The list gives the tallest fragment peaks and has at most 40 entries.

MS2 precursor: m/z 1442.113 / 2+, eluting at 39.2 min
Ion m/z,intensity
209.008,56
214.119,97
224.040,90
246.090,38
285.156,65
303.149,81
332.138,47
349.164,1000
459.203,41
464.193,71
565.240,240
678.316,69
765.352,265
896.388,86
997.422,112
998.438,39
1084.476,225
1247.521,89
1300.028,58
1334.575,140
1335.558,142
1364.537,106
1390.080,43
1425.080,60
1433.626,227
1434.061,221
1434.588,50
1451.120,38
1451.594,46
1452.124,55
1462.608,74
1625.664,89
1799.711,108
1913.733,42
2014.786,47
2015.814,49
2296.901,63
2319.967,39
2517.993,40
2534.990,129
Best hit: NVAC[Propionamide]KN[Ammonia-loss]GQTNC[Propionamide]YQSYSTMSITDC[Propionamide]R
P(correct): 0.35
Runners-up: NVAC[Propionamide]KNGQ[Ammonia-loss]TNC[Propionamide]YQSYSTMSITDC[Propionamide]R - 0.25; NVAC[Propionamide]KNGQTN[Ammonia-loss]C[Propionamide]YQSYSTMSITDC[Propionamide]R - 0.15
The site of the modification is ambiguous.
Peaks accounted for (first sequence): 349.164 y2, 765.352 y6, 565.240 y4, 1433.626 parent-NH3^2+, 1084.476 b10, 1335.558 y22^2+, 1334.575 y11, 997.422 y8, 1799.711 y14, 214.119 b2, 1247.521 y10, 1625.664 y13, 896.388 y7, 303.149 internal C[Propionamide]K, 1462.608 y12, 464.193 y3, 678.316 y5, 285.156 b3, 2296.901 y19, 1300.028 y21^2+, 2014.786 y16, 332.138 y2-NH3, 1913.733 y15, 459.203 b4, 2517.993 b22-NH3, 246.090 internal AC[Propionamide]

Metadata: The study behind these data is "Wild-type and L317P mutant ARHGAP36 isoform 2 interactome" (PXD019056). Sample source (organism): Mus musculus. Sample details: strain: NIH-3T3; material: fibroblast cells; treatment: retroviral transduction of ARHGAP36-LAP; time: 24 hours after transduction; medium: DMEM with 10% calf serum; extract: LAP tandem affinity purification (anti-GFP and S-protein beads), on-bead digest. The proteins had been digested by trypsin.